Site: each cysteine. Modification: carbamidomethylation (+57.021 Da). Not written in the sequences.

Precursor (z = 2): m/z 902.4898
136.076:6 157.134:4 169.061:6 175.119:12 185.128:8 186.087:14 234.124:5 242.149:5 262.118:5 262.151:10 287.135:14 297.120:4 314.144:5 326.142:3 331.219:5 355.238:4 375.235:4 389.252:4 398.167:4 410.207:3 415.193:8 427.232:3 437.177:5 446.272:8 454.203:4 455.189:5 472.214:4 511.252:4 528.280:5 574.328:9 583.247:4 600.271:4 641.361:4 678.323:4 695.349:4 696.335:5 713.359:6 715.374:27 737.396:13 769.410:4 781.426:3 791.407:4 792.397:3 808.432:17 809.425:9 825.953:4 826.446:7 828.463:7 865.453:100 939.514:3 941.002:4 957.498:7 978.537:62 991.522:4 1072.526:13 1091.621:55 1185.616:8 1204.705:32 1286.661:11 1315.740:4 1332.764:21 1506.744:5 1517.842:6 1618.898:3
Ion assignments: 136.076 -> Imm-Y, 157.134 -> AL-CO internal, 169.061 -> b2-NH3, 175.119 -> y1, 185.128 -> AL internal, 186.087 -> b2, 242.149 -> QL internal, 262.151 -> y2, 287.135 -> b3, 314.144 -> GQQ internal, 326.142 -> b4-H2O, 375.235 -> y3, 415.193 -> QTGQ internal, 427.232 -> GQQL internal, 446.272 -> y4, 454.203 -> b5-H2O, 455.189 -> b5-NH3, 472.214 -> b5, 574.328 -> y5, 583.247 -> b6-NH3, 600.271 -> b6, 695.349 -> b7-H2O, 696.335 -> b7-NH3, 713.359 -> b7, 737.396 -> y6, 791.407 -> y7-NH3, 808.432 -> y7, 826.446 -> b8, 865.453 -> y8, 978.537 -> y9, 1091.621 -> y10, 1204.705 -> y11, 1315.740 -> y12-NH3, 1332.764 -> y12, 1517.842 -> y14, 1618.898 -> y15
Best hit: GQTGQQLLIGAYQALSR - secure, 99%
PTMs: none
Backbone bonds with an ion: 14 of 16
From protein: succinate dehydrogenase (sdhA, Q0RE27)
Stretches of unproven order: G1-Q2, G4-Q5

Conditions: The biological material was derived from Frankia alni ACN14a. The sample: strain: ACN14a. Digestion protease: trypsin. The data come from Q Exactive.